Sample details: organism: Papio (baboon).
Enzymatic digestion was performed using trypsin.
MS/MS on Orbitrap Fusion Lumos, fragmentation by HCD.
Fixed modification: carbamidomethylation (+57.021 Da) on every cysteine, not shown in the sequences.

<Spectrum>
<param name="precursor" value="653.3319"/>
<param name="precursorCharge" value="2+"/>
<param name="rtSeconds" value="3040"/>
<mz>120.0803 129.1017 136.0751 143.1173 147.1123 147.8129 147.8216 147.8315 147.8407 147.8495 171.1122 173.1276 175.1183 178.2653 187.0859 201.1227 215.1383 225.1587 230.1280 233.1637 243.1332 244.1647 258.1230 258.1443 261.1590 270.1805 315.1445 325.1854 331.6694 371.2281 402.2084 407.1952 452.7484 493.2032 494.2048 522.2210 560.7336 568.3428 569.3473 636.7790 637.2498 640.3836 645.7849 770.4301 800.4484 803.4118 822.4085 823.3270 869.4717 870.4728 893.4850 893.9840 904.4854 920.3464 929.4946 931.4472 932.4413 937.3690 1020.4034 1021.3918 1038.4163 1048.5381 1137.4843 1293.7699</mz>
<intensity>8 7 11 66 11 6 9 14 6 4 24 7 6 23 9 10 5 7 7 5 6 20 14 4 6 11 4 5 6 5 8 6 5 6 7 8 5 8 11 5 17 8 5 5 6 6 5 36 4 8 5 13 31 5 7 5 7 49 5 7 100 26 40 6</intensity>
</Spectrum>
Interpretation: AWGSPYIQEVR
Assignment confidence: 90%
Mods: none
Monoisotopic mass: 1304.6513 Da
Explained intensity: 13%
Bonds covered: 4 of 10
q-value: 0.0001
Source protein: Sorbin and SH3 domain containing 2 (SORBS2, A0A2I3N7P2)
Location: 521-531
Measured neutral mass: 1304.649 Da
Fragment ions: y1 at 175.1183; y7 at 904.4854; y7 2+ at 452.7484; y9 at 1048.5381; b2 at 258.1230; b3 at 315.1445; a2 at 230.1280; imm. Y at 136.0751